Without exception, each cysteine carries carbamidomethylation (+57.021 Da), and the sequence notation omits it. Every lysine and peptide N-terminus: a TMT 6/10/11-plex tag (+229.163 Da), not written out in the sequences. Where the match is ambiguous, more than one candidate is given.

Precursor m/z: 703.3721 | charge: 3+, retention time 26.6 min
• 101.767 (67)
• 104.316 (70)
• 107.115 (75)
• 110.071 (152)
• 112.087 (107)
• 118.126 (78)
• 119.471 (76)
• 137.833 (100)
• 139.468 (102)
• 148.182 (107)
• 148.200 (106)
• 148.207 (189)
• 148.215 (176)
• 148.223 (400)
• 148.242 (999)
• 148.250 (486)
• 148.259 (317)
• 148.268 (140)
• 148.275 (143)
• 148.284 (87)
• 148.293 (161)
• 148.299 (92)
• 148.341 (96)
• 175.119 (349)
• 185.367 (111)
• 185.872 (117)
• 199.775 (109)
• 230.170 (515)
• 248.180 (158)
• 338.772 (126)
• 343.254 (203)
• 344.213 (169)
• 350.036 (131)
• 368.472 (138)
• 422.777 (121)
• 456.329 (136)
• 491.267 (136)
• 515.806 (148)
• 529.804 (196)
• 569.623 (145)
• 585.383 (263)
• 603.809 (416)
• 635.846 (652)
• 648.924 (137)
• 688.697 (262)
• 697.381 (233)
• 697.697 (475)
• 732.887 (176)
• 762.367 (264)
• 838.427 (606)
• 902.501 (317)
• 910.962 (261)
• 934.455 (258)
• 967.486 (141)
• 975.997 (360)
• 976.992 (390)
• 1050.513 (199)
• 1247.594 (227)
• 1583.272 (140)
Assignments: 175.119 is y1, 838.427 is y7, 1050.513 is y9, 603.809 is y10^2, 762.367 is y13^2, 343.254 is b1, 585.383 is b3, 902.501 is b6, 529.804 is b7^2, 635.846 is b9^2, 732.887 is b11^2, 910.962 is b14^2, 697.697 is precursor-17^3, 110.071 is Imm-H, 112.087 is Imm-R-17, 230.170 is tag ion
Candidate sequences: {"LLETTDRPDGHQNNLR": "99%"}
Intensity explained: 39%; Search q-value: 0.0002; Protein match: Importin N-terminal domain-containing protein (KPNB1, A0ABI7XTL7); Protein positions: 510-525; Taxon: Felis catus; Precursor neutral mass: 2107.094 Da

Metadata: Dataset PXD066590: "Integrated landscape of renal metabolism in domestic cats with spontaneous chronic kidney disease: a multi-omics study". The sample is from Felis catus. The sample: material: kidney medulla. The enzyme used for digestion was trypsin. The measurements were made on Orbitrap Fusion Lumos.